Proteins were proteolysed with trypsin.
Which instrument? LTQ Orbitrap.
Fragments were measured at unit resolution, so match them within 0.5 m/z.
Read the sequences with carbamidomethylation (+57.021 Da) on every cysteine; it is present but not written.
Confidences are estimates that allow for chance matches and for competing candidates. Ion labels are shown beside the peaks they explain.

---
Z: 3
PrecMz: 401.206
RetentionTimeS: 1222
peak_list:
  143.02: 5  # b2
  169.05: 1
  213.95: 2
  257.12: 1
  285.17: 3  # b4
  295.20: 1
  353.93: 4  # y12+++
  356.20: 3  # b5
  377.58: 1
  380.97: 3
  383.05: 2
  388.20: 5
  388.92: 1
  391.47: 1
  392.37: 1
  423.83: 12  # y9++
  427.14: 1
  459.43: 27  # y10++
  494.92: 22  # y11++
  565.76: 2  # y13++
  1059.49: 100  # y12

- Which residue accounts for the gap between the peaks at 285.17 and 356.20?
  The separation is 71.03, consistent with alanine (A) at residue mass 71.04.

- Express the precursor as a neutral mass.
  Applying (m/z − 1.00728) × 3 yields 1200.596 Da.

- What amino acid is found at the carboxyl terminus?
  Arginine, R.

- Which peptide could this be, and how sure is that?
  AAAAAAADGSGGRR
Conf.: 99%

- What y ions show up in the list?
  y9, y10, y11, y12 and y13.

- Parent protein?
  Major ampullate spidroin 3C variant 1 (MaSp3C1, A0A8X6USJ2), residues 2021 to 2034 (not unique: other genes encoding it, 1).

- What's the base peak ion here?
  Assignment for m/z 1059.49: y12, i.e. the last 12 residues (AAAAADGSGGRR), charge 1+.

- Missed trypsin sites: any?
  Missed after R13; count 1.